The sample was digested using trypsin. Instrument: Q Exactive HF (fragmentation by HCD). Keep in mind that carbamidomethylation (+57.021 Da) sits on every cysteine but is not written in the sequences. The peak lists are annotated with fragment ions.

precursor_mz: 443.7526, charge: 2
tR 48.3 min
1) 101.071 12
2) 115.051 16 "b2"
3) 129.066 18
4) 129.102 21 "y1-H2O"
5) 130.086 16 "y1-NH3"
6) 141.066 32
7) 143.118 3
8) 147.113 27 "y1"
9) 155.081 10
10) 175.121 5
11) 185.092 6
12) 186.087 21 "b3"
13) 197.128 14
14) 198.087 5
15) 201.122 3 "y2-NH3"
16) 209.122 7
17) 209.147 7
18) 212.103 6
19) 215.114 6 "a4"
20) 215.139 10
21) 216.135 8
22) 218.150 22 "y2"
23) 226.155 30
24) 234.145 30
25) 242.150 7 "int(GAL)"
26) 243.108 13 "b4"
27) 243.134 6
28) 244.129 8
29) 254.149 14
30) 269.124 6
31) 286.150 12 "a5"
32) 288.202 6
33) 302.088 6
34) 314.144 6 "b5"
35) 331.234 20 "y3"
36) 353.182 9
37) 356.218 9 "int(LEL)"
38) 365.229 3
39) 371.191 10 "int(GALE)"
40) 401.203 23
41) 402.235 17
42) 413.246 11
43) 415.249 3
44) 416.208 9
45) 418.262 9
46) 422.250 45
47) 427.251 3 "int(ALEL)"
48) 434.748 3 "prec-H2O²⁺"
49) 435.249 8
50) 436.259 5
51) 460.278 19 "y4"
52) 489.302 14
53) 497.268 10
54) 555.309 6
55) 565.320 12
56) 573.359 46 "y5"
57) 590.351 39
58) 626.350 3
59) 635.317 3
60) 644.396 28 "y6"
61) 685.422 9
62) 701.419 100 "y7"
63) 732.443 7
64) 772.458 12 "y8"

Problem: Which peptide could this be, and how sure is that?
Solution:
- GGAGALELAK (very high)

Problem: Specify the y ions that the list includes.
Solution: y1, y2, y3, y4, y5, y6, y7 and y8.

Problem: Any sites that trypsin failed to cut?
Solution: Missed sites: 0.

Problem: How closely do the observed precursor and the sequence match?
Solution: The m/z should be 443.7533 in theory, so the error is -1.5 ppm.